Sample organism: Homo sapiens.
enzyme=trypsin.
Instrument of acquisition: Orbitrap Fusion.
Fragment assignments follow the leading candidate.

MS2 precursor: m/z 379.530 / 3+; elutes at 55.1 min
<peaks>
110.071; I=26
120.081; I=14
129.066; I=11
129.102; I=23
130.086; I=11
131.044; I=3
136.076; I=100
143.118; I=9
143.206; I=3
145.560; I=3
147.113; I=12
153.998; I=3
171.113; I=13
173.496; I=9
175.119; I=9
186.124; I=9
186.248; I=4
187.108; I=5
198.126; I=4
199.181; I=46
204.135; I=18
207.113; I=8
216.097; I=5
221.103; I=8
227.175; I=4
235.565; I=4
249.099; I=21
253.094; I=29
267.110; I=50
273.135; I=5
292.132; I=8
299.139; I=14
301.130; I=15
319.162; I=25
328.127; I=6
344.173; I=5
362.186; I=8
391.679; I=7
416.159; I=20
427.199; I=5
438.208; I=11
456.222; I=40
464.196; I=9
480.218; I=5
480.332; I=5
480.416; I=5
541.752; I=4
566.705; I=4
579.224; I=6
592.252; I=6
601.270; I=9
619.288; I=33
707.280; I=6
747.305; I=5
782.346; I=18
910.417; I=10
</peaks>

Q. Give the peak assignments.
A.
ion	m/z
y1 +K	147.113
y2 +G	204.135
y3 +D	319.162
y4 +H	456.222
y5 +Y	619.288
y6 +Y	782.346
y6++	391.679
y7++ +A	427.199
y8 +G	910.417
b2 +LL	227.175
y1-H2O	129.102
y1-NH3	130.086
y2-H2O	186.124
y2-NH3	187.108
y4-H2O	438.208
y5-H2O	601.270
a2	199.181
internal-GA	129.066
internal-LG-CO	143.118
internal-LG	171.113
internal-HD	253.094
internal-YH-CO	273.135
internal-GAY	292.132
internal-YH	301.130
internal-YHD	416.159
internal-YYH	464.196
internal-YYHD	579.224
immonium H	110.071
immonium Y	136.076

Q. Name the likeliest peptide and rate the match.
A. LLGAYYHDGK
Estimated confidence: 99%
Competing matches: none